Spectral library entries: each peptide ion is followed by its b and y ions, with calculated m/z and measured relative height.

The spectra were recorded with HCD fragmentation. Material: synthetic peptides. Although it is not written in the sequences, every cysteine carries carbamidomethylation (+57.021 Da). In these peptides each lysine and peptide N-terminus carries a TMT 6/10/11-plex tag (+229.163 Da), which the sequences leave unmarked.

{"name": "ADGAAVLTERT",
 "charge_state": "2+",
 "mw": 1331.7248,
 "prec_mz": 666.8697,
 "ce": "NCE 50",
 "peakList": [[120.066, 40, "y1"], [276.167, 280, "y2"], [301.207, 270, "b1"], [405.209, 110, "y3"], [416.234, 490, "b2"], [473.256, 280, "b3"], [506.257, 30, "y4"], [544.293, 849, "b4"], [615.330, 999, "b5"], [619.341, 20, "y5"], [714.398, 250, "b6"], [827.482, 20, "b7"], [917.505, 60, "y9"]]}

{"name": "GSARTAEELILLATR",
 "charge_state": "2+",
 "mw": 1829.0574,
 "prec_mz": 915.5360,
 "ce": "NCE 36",
 "peakList": [[175.119, 869, "y1"], [276.167, 100, "y2"], [287.192, 80, "b1"], [347.204, 130, "y3"], [374.224, 90, "b2"], [445.261, 60, "b3"], [451.748, 50, "b7²⁺"], [460.288, 80, "y4"], [516.270, 280, "b8²⁺"], [572.812, 519, "b9²⁺"], [601.362, 130, "b4"], [615.359, 150, "y11²⁺"], [629.354, 909, "b10²⁺"], [685.896, 999, "b11²⁺"], [693.409, 50, "y12²⁺"], [702.410, 30, "b5"], [728.928, 70, "y13²⁺"], [742.438, 509, "b12²⁺"], [773.447, 70, "b6"], [777.956, 310, "b13²⁺"], [799.540, 200, "y7"], [828.480, 230, "b14²⁺"], [902.489, 130, "b7"], [928.583, 130, "y8"], [1031.532, 130, "b8"], [1057.625, 50, "y9"], [1128.662, 100, "y10"], [1144.616, 80, "b9"], [1229.710, 190, "y11"], [1257.700, 100, "b10"], [1370.784, 70, "b11"], [1483.868, 30, "b12"], [1655.953, 40, "b14"]]}

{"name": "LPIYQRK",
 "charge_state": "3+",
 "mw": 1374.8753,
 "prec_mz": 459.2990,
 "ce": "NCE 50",
 "peakList": [[343.254, 999, "b1"], [376.276, 250, "y1"], [440.307, 170, "b2"], [517.321, 30, "y6²⁺"], [553.391, 130, "b3"], [716.454, 10, "b4"]]}

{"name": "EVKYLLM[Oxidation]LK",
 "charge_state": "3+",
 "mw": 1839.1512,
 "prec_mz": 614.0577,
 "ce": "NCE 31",
 "peakList": [[318.701, 20, "y3²⁺"], [359.213, 130, "b1"], [375.243, 20, "y4²⁺"], [376.276, 260, "y1"], [408.273, 170, "b3²⁺"], [458.281, 70, "b2"], [489.360, 250, "y2"], [489.805, 350, "b4²⁺"], [546.347, 999, "b5²⁺"], [602.889, 769, "b6²⁺"], [636.395, 210, "y3"], [676.407, 250, "b7²⁺"], [691.946, 60, "y7²⁺"], [732.949, 150, "b8²⁺"], [741.480, 110, "y8²⁺"], [749.479, 240, "y4"], [862.563, 70, "y5"], [978.602, 40, "b4"], [1025.627, 40, "y6"], [1091.687, 50, "b5"], [1204.771, 40, "b6"], [1464.890, 20, "b8"]]}

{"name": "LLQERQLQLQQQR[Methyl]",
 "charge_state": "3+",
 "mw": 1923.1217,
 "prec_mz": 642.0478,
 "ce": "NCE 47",
 "peakList": [[189.135, 979, "y1"], [317.193, 130, "y2"], [343.254, 999, "b1"], [435.274, 200, "b5²⁺"], [445.252, 120, "y3"], [456.338, 869, "b2"], [499.303, 220, "b6²⁺"], [555.845, 170, "b7²⁺"], [573.310, 180, "y4"], [584.397, 529, "b3"], [619.875, 430, "b8²⁺"], [676.417, 60, "b9²⁺"], [686.394, 210, "y5"], [713.440, 320, "b4"], [740.446, 100, "b10²⁺"], [791.445, 40, "y12²⁺"], [814.453, 170, "y6"], [868.504, 50, "b12²⁺"], [869.541, 90, "b5"], [927.537, 140, "y7"], [1055.596, 100, "y8"]]}